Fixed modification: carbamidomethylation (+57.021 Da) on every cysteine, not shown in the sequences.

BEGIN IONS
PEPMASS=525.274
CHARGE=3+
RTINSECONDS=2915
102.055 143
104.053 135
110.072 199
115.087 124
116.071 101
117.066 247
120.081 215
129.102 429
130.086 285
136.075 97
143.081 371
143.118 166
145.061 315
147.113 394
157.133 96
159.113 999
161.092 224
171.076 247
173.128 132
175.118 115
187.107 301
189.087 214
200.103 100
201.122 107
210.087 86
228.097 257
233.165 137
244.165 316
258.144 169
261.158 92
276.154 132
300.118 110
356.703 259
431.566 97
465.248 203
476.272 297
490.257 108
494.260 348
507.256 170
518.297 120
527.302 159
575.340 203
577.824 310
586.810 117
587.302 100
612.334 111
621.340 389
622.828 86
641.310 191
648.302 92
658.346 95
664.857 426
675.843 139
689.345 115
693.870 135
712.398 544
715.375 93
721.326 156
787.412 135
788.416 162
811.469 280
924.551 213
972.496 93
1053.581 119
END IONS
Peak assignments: 147.113 is y1; 276.154 is y2; 476.272 is y4; 575.340 is y5; 712.398 is y6; 356.703 is y6^2; 811.469 is y7; 924.551 is y8; 527.302 is y9^2; 577.824 is y10^2; 621.340 is y11^2; 664.857 is y12^2; 715.375 is y13^2; 145.061 is b2; 129.102 is y1-H2O; 130.086 is y1-NH3; 258.144 is y2-H2O; 518.297 is y9-H2O^2; 612.334 is y11-H2O^2; 228.097 is b3-H2O; 117.066 is a2; 161.092 is ST-CO internal; 171.076 is ST-H2O internal; 173.128 is VT-CO internal; 189.087 is ST internal; 201.122 is VT internal; 102.055 is imm E; 110.072 is imm H
Top hit: GSTSSTELVHVTVEK - high
Molecular formula: C66H112N18O26 | Monoisotopic mass: 1572.7995 Da | Explained intensity: 53% | Bonds covered: 12 of 14 | Order not shown by the fragments: G1-S2, T12-V13

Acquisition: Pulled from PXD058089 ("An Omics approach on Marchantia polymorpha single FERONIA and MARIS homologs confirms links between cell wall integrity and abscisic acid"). The sample is from Marchantia polymorpha. Recorded for this sample: run type: fraction series; material: thallus with rhizoids; pooled conditions: Tak-1, Tak-2, Mpfer-1, Mpmri-1; extract: strong cation exchange fractionation; fraction: SCX fraction 6. Digestion: trypsin. The spectra come from Q Exactive Plus, and fragmentation was by HCD.